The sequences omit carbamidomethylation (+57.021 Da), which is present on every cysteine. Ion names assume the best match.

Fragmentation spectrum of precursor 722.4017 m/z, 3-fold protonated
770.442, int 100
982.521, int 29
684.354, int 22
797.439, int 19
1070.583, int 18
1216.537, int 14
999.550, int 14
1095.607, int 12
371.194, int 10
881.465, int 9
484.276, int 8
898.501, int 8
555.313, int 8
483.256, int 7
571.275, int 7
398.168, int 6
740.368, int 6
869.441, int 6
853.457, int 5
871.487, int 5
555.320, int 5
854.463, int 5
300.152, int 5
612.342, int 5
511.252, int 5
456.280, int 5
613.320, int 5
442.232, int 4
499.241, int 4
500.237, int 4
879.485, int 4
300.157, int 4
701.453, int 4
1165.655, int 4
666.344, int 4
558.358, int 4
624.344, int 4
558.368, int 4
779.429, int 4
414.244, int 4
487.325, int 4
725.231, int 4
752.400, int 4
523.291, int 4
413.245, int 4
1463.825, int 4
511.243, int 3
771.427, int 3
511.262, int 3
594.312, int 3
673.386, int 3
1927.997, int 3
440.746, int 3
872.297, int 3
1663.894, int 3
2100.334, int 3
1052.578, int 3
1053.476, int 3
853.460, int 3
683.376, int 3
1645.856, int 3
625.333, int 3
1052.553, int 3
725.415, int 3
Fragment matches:
487.33: y4
558.36: y5 +A
673.39: y6 +D
770.44: y7 +P
898.50: y8 +Q
999.55: y9 +T
1070.58: y10 +A
300.16: b3 +IAD
371.19: b4 +A
484.28: b5 +L
555.31: b6 +A
684.35: b7 +E
797.44: b8 +L
854.46: b9 +G
982.52: b10 +Q
1095.61: b11 +L
881.47: y8-NH3
440.75: y8-H2O^2
1052.58: y10-H2O
1165.66: y11-H2O
1463.83: y14-H2O
1663.89: y16-H2O
666.34: b7-H2O
779.43: b8-H2O
456.28: a5
398.17: int PDAN
511.25: int PDANI
ID: IADALAELGQLATQPDANIIK [almost certain]
Mods: none
Chemical formula: C95H161N25O32
Mass error: +4.3 ppm
Matched intensity: 67%
Bond coverage: 15 of 20
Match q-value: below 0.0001
From protein: Isocitrate dehydrogenase [NADP] (D1632_09180, A0A3M7LB53)
Residues: 63-83
Taxon: Chryseobacterium nematophagum

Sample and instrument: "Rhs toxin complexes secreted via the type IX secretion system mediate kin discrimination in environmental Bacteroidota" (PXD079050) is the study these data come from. Biological source: Chryseobacterium nematophagum. Proteolysis: trypsin. Analysis was carried out on timsTOF HT.